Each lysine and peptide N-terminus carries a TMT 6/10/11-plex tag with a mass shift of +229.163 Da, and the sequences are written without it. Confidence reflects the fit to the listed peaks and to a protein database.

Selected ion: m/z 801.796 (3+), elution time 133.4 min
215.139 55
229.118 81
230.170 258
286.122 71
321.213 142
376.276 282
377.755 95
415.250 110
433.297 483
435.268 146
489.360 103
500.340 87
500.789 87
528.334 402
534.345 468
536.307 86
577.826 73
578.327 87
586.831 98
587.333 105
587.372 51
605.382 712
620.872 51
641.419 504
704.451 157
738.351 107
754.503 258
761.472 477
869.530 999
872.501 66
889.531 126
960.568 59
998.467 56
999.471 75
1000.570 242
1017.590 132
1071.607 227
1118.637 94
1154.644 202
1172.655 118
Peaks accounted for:
376.276	y(1) +K
433.297	y(2) +G
534.345	y(3) +T
605.382	y(4) +A
704.451	y(5) +V
761.472	y(6) +G
889.531	y(7) +Q
960.568	y(8) +A
1017.590	y(9) +G
1118.637	y(10) +T
415.250	b(2) +AN
528.334	b(3) +I
641.419	b(4) +I
754.503	b(5) +L
869.530	b(6) +D
1000.570	b(7) +M
1071.607	b(8) +A
1172.655	b(9) +T
587.372	y(4)-18
872.501	y(7)-17
500.789	y(9)-17^2
1154.644	b(9)-18
500.340	a(3)
215.139	TL internal
229.118	LD internal
230.170	whole tag
Assignment: ANIILDMATLTGAQGVATGK [confident, 99%]
Mods: only the fixed ones
Calculated mass: 2402.3609 Da
Bonds covered: 18 of 19
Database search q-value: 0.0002
Neutral mass: 2402.366 Da
Order not shown by the fragments: A1-N2

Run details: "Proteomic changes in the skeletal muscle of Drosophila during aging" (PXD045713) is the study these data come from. The biological source of the sample is Drosophila melanogaster. Conditions of this sample: run type: fraction series; strain: w1118; material: thorax (skeletal muscle), male; mixed conditions: age 1 week and 8 weeks; fraction: 15. The digestion used trypsin. Spectra were recorded on Orbitrap Fusion using HCD fragmentation.